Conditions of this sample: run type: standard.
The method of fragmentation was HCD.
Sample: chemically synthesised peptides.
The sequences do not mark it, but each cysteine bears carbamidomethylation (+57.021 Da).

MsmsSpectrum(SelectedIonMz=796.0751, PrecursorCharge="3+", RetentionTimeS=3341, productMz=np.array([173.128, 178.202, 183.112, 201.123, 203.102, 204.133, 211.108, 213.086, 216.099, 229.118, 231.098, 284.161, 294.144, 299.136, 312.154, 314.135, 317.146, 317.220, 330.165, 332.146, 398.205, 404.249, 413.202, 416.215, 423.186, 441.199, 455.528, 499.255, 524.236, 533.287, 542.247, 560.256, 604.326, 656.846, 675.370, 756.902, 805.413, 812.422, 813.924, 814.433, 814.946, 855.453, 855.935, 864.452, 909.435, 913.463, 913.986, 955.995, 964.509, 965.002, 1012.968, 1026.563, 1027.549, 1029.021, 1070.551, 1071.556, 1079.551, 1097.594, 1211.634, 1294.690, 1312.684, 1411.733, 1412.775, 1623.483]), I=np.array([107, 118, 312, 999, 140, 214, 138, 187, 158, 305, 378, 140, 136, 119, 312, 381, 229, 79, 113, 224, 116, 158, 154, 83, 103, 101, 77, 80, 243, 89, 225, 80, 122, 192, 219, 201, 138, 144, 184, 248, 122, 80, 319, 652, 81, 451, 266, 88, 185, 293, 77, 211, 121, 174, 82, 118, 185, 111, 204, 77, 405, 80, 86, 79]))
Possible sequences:
1. EVTETVTNTVTNAITHAAESLGK [almost certain, 99%]
Modified residues: none
Precursor error: +0.5 ppm
Explained intensity: 82%
Precursor neutral mass: 2385.203 Da
Order taken from the database: E1-V2, G22-K23
Fragment matches: 201.123 (a(2)); 203.102 (internal TE-CO); 204.133 (y(2)); 211.108 (b(2)-H2O); 213.086 (internal TE-H2O); 216.099 (internal TN); 229.118 (b(2)); 231.098 (internal TE); 299.136 (internal TNT-H2O); 312.154 (b(3)-H2O); 314.135 (internal TET-H2O); 317.146 (internal TNT); 317.220 (y(3)); 330.165 (b(3)); 332.146 (internal TET); 398.205 (y(8)-NH3^2); 404.249 (y(4)); 416.215 (internal TVTN); 441.199 (b(4)-H2O); 533.287 (y(5)); 542.247 (b(5)-H2O); 560.256 (b(5)); 604.326 (y(6)); 656.846 (y(13)^2); 675.370 (y(7)); 756.902 (y(15)^2); 805.413 (y(16)-NH3^2); 812.422 (y(8)); 813.924 (y(16)^2); 814.433 (y(16)^2 13C); 855.453 (y(17)-H2O^2); 855.935 (y(17)-NH3^2); 864.452 (y(17)^2); 913.463 (y(9)); 913.986 (y(18)^2); 955.995 (y(19)-NH3^2); 964.509 (y(19)^2); 965.002 (y(19)^2 13C); 1026.563 (y(10)); 1029.021 (y(20)^2); 1070.551 (y(21)-H2O^2); 1079.551 (y(21)^2); 1097.594 (y(11)); 1211.634 (y(12)); 1294.690 (y(13)-H2O); 1312.684 (y(13)); 1411.733 (y(14))